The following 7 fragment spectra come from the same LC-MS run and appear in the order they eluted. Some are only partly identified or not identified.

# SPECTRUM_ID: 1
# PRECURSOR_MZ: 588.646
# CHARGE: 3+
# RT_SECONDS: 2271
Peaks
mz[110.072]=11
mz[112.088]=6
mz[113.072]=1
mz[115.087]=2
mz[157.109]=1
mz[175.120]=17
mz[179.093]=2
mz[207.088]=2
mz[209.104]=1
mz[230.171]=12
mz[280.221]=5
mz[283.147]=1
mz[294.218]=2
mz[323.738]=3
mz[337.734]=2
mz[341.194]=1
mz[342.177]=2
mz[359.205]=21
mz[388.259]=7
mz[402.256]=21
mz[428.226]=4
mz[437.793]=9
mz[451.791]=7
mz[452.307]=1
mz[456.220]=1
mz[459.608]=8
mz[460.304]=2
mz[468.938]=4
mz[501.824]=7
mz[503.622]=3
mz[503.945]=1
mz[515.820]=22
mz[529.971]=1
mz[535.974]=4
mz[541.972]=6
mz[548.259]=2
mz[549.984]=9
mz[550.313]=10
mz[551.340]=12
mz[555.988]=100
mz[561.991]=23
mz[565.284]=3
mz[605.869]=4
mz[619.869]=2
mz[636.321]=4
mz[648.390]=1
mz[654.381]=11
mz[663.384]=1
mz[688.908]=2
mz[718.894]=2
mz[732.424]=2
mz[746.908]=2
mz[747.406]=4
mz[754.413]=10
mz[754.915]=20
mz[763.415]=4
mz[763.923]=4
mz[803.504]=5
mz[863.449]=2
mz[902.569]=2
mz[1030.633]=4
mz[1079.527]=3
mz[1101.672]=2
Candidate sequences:
1. [TMT6plex]-K[TMT6plex]SEVQAHS[Phospho]PSR: 99%
Labelled peaks: 175.120 (y1 +R), 359.205 (y3 +PS), 294.218 (b1++ +[TMT6plex]-K[TMT6plex]), 337.734 (b2++ +S), 803.504 (b3 +E), 402.256 (b3++), 902.569 (b4 +V), 451.791 (b4++), 1030.633 (b5 +Q), 515.820 (b5++), 1101.672 (b6 +A), 551.340 (b6++), 619.869 (b7++ +H), 157.109 (y1-H2O), 341.194 (y3-H2O), 342.177 (y3-NH3), 428.226 (y4-H3PO4), 565.284 (y5-H3PO4), 283.147 (y5-H3PO4++), 636.321 (y6-H3PO4), 863.449 (y8-H3PO4), 1079.527 (y10-H3PO4), 654.381 (b8-H3PO4++), 555.988 (precursor-H3PO4+++), 209.104 (internal-AH), 110.072 (immonium H), 112.088 (immonium R-NH3), 230.171 (intact tag)

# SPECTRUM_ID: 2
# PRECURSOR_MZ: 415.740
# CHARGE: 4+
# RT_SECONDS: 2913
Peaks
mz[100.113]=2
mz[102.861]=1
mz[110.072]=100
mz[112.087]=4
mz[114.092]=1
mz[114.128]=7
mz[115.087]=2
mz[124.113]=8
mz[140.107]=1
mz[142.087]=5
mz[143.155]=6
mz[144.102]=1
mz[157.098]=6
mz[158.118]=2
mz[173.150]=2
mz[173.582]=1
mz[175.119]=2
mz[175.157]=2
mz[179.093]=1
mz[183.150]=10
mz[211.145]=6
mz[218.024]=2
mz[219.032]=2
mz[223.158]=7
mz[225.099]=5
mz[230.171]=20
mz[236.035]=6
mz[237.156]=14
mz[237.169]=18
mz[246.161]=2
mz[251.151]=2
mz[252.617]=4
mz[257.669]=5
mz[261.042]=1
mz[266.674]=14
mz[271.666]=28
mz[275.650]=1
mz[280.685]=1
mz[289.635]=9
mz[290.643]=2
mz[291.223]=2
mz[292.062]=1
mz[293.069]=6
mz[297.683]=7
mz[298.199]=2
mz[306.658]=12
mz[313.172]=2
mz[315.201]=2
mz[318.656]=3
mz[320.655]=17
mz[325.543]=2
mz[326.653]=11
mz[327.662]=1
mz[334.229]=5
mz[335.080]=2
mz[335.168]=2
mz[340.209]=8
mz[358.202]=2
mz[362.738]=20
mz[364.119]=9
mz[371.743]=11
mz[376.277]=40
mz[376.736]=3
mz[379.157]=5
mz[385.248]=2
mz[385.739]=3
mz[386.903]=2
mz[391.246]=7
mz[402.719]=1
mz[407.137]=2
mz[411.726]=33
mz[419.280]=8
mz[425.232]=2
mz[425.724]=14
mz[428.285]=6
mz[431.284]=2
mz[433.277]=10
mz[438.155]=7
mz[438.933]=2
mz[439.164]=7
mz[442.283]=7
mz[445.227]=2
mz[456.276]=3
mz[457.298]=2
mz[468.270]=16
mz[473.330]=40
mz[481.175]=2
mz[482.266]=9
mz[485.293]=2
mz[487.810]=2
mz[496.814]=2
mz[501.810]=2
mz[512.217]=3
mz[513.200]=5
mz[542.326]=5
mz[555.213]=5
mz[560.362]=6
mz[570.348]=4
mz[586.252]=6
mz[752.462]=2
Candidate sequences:
1. [TMT6plex]-SRS[Phospho]PIIHSPK[TMT6plex]: 98%
Labelled peaks: 376.277 (y1 +K[TMT6plex]), 473.330 (y2 +P), 237.169 (y2++), 560.362 (y3 +S), 280.685 (y3++), 237.156 (b2++ +[TMT6plex]-SR), 320.655 (b3++ +S[Phospho]), 425.724 (b5++ +PI), 482.266 (b6++ +I), 340.209 (y4-H2O++), 456.276 (b2-NH3), 542.326 (b3-H3PO4), 271.666 (b3-H3PO4++), 752.462 (b5-H3PO4), 376.736 (b5-H3PO4++), 433.277 (b6-H3PO4++), 501.810 (b7-H3PO4++), 391.246 (precursor-H3PO4++++), 183.150 (internal-PI-CO), 211.145 (internal-PI), 223.158 (internal-IH-CO), 225.099 (internal-HS), 251.151 (internal-IH), 110.072 (immonium H), 112.087 (immonium R-NH3), 230.171 (intact tag)

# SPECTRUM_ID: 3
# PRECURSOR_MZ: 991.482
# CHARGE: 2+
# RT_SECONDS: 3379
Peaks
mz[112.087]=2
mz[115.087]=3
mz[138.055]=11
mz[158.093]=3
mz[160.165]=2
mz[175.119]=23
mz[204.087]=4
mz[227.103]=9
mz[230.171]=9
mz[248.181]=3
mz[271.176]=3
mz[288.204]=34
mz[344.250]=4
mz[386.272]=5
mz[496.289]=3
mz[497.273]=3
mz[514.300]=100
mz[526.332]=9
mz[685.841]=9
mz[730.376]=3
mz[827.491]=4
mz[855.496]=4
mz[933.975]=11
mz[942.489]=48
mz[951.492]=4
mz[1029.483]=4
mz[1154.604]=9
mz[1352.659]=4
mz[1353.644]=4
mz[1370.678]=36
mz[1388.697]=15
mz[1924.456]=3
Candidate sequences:
1. [TMT6plex]-RAS[Phospho]ISEPSDTDPELR: 70%
2. [TMT6plex]-RASIS[Phospho]EPSDTDPELR: 25%
Same sequence; the site is what is uncertain.
Labelled peaks (best match): 175.119 (y1 +R), 288.204 (y2 +L), 514.300 (y4 +PE), 730.376 (y6 +TD), 1029.483 (y9 +PSD), 386.272 (b1 +[TMT6plex]-R), 158.093 (y1-NH3), 271.176 (y2-NH3), 496.289 (y4-H2O), 497.273 (y4-NH3), 526.332 (b3-H3PO4), 855.496 (b6-H3PO4), 1154.604 (b9-H3PO4), 1370.678 (b11-H3PO4), 685.841 (b11-H3PO4++), 942.489 (precursor-H3PO4++), 227.103 (internal-EP), 112.087 (immonium R-NH3), 230.171 (intact tag)

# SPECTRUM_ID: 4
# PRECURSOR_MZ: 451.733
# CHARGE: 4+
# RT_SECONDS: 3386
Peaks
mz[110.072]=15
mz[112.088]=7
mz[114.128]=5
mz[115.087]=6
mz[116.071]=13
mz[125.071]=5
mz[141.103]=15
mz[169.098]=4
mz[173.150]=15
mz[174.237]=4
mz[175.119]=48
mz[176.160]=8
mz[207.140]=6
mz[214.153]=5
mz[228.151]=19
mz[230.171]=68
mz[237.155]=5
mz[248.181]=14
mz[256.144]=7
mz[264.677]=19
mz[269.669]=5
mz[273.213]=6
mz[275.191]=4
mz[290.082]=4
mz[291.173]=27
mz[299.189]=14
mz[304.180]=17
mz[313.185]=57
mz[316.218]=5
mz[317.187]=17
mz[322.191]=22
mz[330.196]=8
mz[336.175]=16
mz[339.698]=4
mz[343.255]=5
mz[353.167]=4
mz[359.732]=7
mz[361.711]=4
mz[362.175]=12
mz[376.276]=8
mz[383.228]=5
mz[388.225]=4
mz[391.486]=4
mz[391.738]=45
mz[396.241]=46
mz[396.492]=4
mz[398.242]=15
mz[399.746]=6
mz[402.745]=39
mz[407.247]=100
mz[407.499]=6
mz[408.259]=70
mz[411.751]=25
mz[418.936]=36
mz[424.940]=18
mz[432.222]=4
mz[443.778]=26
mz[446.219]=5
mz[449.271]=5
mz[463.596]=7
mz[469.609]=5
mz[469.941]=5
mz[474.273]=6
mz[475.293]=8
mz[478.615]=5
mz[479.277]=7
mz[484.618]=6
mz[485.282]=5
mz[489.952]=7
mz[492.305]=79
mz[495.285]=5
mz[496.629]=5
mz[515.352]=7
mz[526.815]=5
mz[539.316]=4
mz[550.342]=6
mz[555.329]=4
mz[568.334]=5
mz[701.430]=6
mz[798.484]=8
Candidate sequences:
1. [TMT6plex]-S[Phospho]RTS[Phospho]PAPWK[TMT6plex]R: 90%
2. [TMT6plex]-S[Phospho]RT[Phospho]SPAPWK[TMT6plex]R: 5%
Same sequence; the site is what is uncertain.
Labelled peaks (best match): 175.119 (y1 +R), 359.732 (y3++ +WK[TMT6plex]), 408.259 (y4++ +P), 443.778 (y5++ +A), 492.305 (y6++ +P), 515.352 (y2-NH3), 701.430 (y3-NH3), 798.484 (y4-NH3), 399.746 (y4-NH3++), 526.815 (y7-H3PO4++), 228.151 (b2-H3PO4++), 362.175 (b4-H3PO4++), 446.219 (b6-H3PO4++), 112.088 (immonium R-NH3), 230.171 (intact tag)

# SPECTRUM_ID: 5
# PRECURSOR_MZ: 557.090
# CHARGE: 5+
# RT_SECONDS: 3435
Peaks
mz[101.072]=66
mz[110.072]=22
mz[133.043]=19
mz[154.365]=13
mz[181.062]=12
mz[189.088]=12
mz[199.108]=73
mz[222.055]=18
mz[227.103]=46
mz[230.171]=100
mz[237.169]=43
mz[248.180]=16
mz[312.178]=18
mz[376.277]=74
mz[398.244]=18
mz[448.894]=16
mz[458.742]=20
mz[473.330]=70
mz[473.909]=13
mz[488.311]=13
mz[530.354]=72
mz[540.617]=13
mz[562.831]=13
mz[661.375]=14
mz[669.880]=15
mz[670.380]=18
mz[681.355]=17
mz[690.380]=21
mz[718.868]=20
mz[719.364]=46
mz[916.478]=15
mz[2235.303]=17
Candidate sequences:
1. [TMT6plex]-SRRPS[Phospho]VTQGTGLSTQPEC[Carbamidomethyl]GPK[TMT6plex]: 50%
2. [TMT6plex]-S[Phospho]RRPSVTQGTGLSTQPEC[Carbamidomethyl]GPK[TMT6plex]: 30%
3. something else: 20%
Same sequence; the site is what is uncertain.
Labelled peaks (best match): 376.277 (y1 +K[TMT6plex]), 473.330 (y2 +P), 237.169 (y2++), 530.354 (y3 +G), 690.380 (y4 +C[Carbamidomethyl]), 916.478 (y6 +PE), 458.742 (y6++), 718.868 (b11++), 398.244 (b5-H3PO4++), 681.355 (b10-H2O++), 669.880 (b11-H3PO4++), 101.072 (immonium Q), 133.043 (immonium C(cam)), 230.171 (intact tag), 670.380 (b11-H3PO4++ M+1)

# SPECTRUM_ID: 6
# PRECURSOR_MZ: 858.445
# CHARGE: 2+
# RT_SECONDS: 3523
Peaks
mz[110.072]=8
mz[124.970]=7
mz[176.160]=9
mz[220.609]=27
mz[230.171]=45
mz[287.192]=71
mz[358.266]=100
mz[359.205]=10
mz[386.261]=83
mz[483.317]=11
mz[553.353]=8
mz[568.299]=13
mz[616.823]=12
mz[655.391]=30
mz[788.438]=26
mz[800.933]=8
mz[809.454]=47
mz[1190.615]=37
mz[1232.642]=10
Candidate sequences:
1. [TMT6plex]-GVPPPEDLRS[Phospho]PSR: 85%
2. something else: 15%
Labelled peaks: 359.205 (y3 +PSR), 287.192 (b1 +[TMT6plex]-G), 386.261 (b2 +V), 483.317 (b3 +P), 568.299 (y10-H3PO4++), 1232.642 (y11-H3PO4), 616.823 (y11-H3PO4++), 788.438 (b6-H2O), 358.266 (a2), 809.454 (precursor-H3PO4++), 230.171 (intact tag)

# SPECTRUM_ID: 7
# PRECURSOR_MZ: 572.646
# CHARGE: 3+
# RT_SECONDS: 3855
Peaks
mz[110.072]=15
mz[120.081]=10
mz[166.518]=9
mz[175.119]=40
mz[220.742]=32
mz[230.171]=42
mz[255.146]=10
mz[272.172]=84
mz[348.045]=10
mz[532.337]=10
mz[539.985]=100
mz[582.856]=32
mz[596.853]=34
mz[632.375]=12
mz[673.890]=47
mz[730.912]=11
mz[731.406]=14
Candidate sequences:
1. [TMT6plex]-EK[TMT6plex]IFSEAT[Phospho]PR: 99%
Labelled peaks: 175.119 (y1 +R), 272.172 (y2 +P), 532.337 (b5++), 596.853 (b6++ +E), 632.375 (b7++ +A), 255.146 (y2-NH3), 673.890 (b8-H3PO4++), 539.985 (precursor-H3PO4+++), 120.081 (immonium F), 230.171 (intact tag)

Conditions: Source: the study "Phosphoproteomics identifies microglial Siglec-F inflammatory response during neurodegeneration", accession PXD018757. Species of origin: Mus musculus. Recorded for this sample: method: TMT labelled, phosphopeptide enrichment, LC-MS/MS. enzyme=trypsin. For these spectra the fragmentation method was HCD.